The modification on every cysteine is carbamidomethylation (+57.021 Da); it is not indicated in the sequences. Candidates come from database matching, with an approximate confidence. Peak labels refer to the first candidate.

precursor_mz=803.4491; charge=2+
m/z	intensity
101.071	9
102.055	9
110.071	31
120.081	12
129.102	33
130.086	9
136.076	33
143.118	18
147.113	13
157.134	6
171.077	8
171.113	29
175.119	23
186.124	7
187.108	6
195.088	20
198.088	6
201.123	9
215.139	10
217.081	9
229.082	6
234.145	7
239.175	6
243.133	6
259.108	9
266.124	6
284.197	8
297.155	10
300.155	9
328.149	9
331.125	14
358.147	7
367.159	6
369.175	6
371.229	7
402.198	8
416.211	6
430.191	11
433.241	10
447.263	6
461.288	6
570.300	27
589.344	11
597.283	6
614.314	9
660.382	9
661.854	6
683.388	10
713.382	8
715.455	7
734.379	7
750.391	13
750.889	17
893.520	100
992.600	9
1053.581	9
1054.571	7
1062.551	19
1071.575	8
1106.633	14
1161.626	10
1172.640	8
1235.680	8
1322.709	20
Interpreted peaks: {"y1 +K": 147.11, "y2 +S": 234.15, "y4 +QA": 433.24, "y5 +H": 570.30, "y6 +I": 683.39, "y8 +PL": 893.52, "y8^2+": 447.26, "y10 +NV": 1106.63, "y11 +E": 1235.68, "y12 +S": 1322.71, "y12^2+": 661.85, "b2 +VA": 171.11, "b3 +I": 284.20, "b4 +S": 371.23, "b6 +EN": 614.31, "b7 +V": 713.38, "y1-H2O": 129.10, "y1-NH3": 130.09, "y4-NH3": 416.21, "b6-NH3": 597.28, "a2": 143.12, "IS internal": 201.12, "SE internal": 217.08, "HQ internal": 266.12, "SEN internal": 331.13, "SENV internal": 430.19, "PLIH internal": 461.29, "PLIHQ internal": 589.34, "PLIHQA internal": 660.38, "imm. Q": 101.07, "imm. E": 102.06, "imm. H": 110.07}
Match: VAISENVPLIHQASK [more likely than not, 75%]; alternatively VAISENVPLLHQASK [less likely, 25%]
Mass alone cannot separate the I and L versions.

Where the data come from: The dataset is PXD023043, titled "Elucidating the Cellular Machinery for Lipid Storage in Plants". The biological material was derived from Nicotiana benthamiana. The sample: material: leaf GFP affinity capture eluate; extract: GFP-Trap pull-down, in-gel trypsin digest. Protease: trypsin. Instrument used: Q Exactive.